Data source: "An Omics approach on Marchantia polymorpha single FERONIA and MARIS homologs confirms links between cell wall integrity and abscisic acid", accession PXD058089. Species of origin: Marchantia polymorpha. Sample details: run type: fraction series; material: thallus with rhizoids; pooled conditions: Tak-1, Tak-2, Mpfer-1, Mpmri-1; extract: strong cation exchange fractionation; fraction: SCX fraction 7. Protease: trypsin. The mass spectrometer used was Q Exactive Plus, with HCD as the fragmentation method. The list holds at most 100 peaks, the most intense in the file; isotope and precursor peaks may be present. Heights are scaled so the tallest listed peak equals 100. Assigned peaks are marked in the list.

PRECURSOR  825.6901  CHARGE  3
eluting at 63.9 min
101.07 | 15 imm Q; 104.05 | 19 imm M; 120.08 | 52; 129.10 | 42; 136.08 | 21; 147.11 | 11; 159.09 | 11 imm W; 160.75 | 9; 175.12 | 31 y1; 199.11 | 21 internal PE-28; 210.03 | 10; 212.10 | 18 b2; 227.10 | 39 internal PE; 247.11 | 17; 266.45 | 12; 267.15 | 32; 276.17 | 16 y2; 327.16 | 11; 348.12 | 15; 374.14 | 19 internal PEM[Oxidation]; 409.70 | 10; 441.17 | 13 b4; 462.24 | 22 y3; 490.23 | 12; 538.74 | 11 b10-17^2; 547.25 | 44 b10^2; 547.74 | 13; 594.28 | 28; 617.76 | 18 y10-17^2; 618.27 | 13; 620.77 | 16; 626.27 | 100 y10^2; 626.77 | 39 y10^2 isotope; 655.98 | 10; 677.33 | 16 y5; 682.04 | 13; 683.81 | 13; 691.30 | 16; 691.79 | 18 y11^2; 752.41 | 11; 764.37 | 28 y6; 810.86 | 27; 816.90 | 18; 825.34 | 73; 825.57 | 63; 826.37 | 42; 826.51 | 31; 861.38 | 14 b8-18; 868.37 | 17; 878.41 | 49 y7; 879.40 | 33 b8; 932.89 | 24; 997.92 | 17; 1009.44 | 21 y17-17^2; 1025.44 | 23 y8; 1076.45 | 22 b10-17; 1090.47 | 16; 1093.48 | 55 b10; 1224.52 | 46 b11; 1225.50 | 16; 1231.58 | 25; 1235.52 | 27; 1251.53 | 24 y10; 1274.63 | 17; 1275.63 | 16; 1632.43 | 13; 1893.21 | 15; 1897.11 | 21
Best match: NPNDLHSTVDMPEM[Oxidation]NSSQWTR
Probability correct: 95%
Other contenders: nothing close
Modified residues: oxidation on M14
Molecular formula: C101H155N31O38S2
Monoisotopic mass: 2474.0591 Da
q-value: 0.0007
Protein match: 1-phosphatidylinositol 4-kinase (AXG93_3911s1470, A0A176W4S3)
Observed mass: 2474.048 Da
Order not fixed by the main ion series: N1-P2, N3-D4, L5-T8, V9-D10, P12-E13, S17-Q18